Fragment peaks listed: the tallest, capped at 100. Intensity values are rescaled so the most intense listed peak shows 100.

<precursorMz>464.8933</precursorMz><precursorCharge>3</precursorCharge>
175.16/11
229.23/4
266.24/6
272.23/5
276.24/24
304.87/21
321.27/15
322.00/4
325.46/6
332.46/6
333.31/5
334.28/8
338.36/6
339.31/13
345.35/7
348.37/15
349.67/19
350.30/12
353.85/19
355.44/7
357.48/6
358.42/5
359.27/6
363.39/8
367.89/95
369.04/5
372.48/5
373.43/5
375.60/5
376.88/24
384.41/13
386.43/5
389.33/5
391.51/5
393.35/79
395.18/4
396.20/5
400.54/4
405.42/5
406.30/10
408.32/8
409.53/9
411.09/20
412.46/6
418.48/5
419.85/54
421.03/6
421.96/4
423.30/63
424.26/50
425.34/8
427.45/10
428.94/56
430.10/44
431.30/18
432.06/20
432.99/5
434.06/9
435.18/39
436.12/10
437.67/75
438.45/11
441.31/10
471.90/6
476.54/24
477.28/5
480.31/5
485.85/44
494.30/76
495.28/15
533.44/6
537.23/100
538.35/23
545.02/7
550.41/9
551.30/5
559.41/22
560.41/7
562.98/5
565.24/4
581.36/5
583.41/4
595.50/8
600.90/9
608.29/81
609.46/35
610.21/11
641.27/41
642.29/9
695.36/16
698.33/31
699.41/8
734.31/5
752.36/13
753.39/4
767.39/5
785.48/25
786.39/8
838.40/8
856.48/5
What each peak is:
| m/z | ion |
|---|---|
| 175.16 | y1 +R |
| 276.24 | y2 +T |
| 423.30 | y3 +F |
| 494.30 | y4 +A |
| 641.27 | y5 +M[Oxidation] |
| 321.27 | y5²⁺ |
| 698.33 | y6 +G |
| 349.67 | y6²⁺ |
| 785.48 | y7 +S |
| 393.35 | y7²⁺ |
| 856.48 | y8 +A |
| 428.94 | y8²⁺ |
| 266.24 | b2 +H[Carbamidomethyl]A |
| 537.23 | b5 +SAI |
| 608.29 | b6 +A |
| 304.87 | b6²⁺ |
| 695.36 | b7 +S |
| 348.37 | b7²⁺ |
| 752.36 | b8 +G |
| 376.88 | b8²⁺ |
| 559.41 | b11²⁺ +M[Oxidation]AF |
| 610.21 | b12²⁺ +T |
| 339.31 | b7-H2O²⁺ |
| 367.89 | b8-H2O²⁺ |
| 441.31 | b9-H2O²⁺ |
| 550.41 | b11-H2O²⁺ |
| 600.90 | b12-H2O²⁺ |
| 406.30 | b4-H2O or y3-NH3 |
| 495.28 | y4+i |
| 538.35 | b5+i |
| 609.46 | b6+i |
| 642.29 | y5+i |
| 699.41 | y6+i |
| 753.39 | b8+i |
| 786.39 | y7+i |
Peptide: H[Carbamidomethyl]ASAIASGM[Oxidation]AFTR
P(correct): 35%
Lower-ranked matches: [Carbamidomethyl]-HASAIASGM[Oxidation]AFTR (35%)
Same sequence; the site is what is uncertain.
Measured neutral mass: 1391.658 Da

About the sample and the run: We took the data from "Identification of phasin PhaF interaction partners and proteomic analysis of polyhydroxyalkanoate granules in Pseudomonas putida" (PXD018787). The sample was obtained from Pseudomonas putida KT2440. Sample details: strain: KT2440; material: PHA granules; medium: M63 nitrogen-limited minimal medium with 15 mM sodium octanoate; time: 24 hours; extract: sucrose gradient granule isolation. The digesting enzyme was trypsin. Mass spectrometer LTQ Orbitrap Velos, fragmentation CID. MS2 resolution: low (0.5 m/z tolerance).